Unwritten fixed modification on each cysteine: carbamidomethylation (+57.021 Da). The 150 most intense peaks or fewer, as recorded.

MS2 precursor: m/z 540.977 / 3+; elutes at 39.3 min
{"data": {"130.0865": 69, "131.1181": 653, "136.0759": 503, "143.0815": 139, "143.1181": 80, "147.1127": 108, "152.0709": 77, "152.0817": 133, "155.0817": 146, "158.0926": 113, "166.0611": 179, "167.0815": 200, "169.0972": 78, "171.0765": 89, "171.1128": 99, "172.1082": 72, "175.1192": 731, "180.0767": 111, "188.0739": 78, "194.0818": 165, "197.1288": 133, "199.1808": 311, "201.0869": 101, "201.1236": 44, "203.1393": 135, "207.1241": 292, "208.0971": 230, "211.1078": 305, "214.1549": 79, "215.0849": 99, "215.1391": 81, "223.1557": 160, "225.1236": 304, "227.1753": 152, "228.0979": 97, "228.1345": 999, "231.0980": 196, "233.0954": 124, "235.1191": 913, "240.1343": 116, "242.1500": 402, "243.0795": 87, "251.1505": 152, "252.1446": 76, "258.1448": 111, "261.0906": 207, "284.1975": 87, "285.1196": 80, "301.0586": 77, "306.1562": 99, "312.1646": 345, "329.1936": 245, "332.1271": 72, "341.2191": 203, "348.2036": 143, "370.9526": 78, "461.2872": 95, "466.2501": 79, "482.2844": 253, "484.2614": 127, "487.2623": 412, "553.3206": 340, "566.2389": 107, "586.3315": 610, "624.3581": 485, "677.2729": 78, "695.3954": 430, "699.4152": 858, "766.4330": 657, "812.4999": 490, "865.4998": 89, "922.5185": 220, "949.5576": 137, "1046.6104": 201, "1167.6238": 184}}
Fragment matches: 175.1192 y1 +R; 482.2844 y4 +GLH; 553.3206 y5 +A; 624.3581 y6 +A; 695.3954 y7 +A; 348.2036 y7++; 766.4330 y8 +A; 865.4998 y9 +V; 922.5185 y10 +G; 1167.6238 y13 +GST; 228.1345 b2 +VQ; 341.2191 b3 +L; 158.0926 y1-NH3; 211.1078 b2-NH3; 240.1343 internal-LGS-H2O; 258.1448 internal-LGS; 284.1975 internal-LLG
Potential peptides:
1) VQLLGSTGVAAAAGLHR	confident, 99%
Modified residues: none
Matched intensity: 32%
Bond coverage: 11 of 16
From protein: Alpha-N-acetylglucosaminidase (NAGLU, F6V812)
Neutral mass: 1619.909 Da
Likely also present: LQMEAPHIIVGTPGR (3+, m/z 540.30): 242.1500 b2; 329.1936 y3; 487.2623 y5; 586.3315 y6; 699.4152 y7; 812.4999 y8; 949.5576 y9; 1046.6104 y10

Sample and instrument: Source organism: Equus caballus. Recorded for this sample: material: synovial fluid; health: healthy; collection: post mortem, abattoir; extract: ProteoMiner low-abundance protein enrichment, on-bead tryptic digest. Enzymatic digestion was performed using trypsin. Instrument for these spectra: Q Exactive.